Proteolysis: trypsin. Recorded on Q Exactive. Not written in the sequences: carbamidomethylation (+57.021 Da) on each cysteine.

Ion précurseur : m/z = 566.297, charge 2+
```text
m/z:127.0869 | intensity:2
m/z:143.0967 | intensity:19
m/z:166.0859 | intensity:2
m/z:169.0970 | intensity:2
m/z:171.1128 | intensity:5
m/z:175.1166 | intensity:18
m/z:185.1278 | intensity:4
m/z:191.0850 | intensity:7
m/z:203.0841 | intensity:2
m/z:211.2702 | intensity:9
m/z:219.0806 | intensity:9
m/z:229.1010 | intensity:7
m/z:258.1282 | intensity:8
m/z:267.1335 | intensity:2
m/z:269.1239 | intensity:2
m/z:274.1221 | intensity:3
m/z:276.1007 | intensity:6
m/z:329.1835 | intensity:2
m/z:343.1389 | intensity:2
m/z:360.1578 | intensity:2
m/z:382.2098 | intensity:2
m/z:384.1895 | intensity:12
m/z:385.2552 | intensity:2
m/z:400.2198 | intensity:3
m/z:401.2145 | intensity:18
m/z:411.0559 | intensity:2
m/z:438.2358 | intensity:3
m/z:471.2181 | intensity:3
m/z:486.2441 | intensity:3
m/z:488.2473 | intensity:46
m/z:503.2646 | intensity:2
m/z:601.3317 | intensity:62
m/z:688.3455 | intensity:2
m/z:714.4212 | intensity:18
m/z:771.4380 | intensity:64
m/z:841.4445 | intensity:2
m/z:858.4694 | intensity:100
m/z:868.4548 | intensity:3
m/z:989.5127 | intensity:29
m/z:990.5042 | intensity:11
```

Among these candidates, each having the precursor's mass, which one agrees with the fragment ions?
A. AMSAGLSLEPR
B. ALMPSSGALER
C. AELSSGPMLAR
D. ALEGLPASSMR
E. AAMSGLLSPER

Best fit: E
Matching b and y ions: 6 for A, 2 for B, 1 for C, 2 for D and 9 for E.

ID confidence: 99%
Peak labels:
171.1128 int(GL)
175.1166 y1
191.0850 int(MS-CO)
203.0841 int(AM)
219.0806 int(MS)
274.1221 b3
276.1007 int(MSG)
384.1895 y3-NH3
401.2145 y3
471.2181 y4-NH3
488.2473 y4
601.3317 y5
714.4212 y6
771.4380 y7
841.4445 y8-NH3
858.4694 y8
989.5127 y9